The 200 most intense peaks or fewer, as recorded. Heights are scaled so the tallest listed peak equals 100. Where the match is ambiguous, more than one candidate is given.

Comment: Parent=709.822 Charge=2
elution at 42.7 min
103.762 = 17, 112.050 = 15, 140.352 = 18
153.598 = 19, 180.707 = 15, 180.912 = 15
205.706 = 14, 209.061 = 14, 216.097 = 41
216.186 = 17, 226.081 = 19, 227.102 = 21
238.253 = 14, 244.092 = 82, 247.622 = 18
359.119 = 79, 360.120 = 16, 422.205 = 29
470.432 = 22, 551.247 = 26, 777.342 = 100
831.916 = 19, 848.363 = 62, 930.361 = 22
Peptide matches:
#1 NEDVLAPEEMGSK - 90%
Formula: C58H95N15O24S | Protein's organism: Nitrospira moscoviensis | Measured neutral mass: 1417.629 Da | Residues whose order the peaks leave open: N1-E2, V4-A6, P7-E8, M10-K13
Fragment assignments: 422.21 is y4 | 551.25 is y5 | 777.34 is y7 | 244.09 is b2 | 359.12 is b3 | 226.08 is b2-H2O | 216.10 is a2 | 227.10 is int. PE | 360.12 is b3 M+1

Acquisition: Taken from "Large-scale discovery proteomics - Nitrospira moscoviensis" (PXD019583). Sample organism: Nitrospira moscoviensis. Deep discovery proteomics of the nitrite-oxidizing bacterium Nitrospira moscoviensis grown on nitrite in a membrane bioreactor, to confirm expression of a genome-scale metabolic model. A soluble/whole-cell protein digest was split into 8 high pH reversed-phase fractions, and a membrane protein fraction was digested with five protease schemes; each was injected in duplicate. Sample details: run type: fraction series; strain: M-1; genome: NZ_CP011801.1; material: cells; medium: NOB mineral salts medium with nitrite; setting: membrane bioreactor, steady state; extract: soluble protein fraction, high pH reversed-phase fractionated; fraction: high pH fraction 1. Protease used: trypsin. Spectra from Q Exactive.